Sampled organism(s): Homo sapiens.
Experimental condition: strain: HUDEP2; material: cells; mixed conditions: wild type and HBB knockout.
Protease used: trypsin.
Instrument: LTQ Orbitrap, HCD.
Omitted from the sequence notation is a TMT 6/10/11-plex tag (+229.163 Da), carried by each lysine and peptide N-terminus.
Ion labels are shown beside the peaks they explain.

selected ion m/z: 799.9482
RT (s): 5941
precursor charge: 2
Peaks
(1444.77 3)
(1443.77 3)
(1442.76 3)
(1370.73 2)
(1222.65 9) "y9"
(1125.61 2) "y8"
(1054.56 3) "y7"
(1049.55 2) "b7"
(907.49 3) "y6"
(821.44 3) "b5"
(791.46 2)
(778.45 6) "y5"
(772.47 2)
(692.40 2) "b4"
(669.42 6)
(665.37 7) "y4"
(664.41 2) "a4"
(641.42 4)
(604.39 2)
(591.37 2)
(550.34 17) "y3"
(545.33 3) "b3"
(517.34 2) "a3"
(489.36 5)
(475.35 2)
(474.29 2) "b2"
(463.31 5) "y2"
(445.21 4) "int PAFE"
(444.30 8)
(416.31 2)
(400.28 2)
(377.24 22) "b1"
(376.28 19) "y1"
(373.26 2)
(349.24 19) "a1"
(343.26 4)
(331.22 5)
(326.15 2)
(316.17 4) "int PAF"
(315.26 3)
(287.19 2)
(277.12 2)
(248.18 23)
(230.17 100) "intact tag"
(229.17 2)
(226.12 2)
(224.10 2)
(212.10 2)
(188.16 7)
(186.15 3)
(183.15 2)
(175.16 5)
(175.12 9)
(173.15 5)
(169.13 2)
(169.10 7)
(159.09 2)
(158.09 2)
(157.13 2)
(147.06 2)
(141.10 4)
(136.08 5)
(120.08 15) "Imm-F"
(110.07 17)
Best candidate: FPAFELDSSK (secure, 99%)
Monoisotopic mass: 1597.8758 Da | Mass error: +3.8 ppm | Matched intensity: 60% | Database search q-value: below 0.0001 | Protein: LanC-like protein 2 (LANCL2, Q9NS86) | Taxon: Homo sapiens | Measured neutral mass: 1597.882 Da | Order taken from the database: none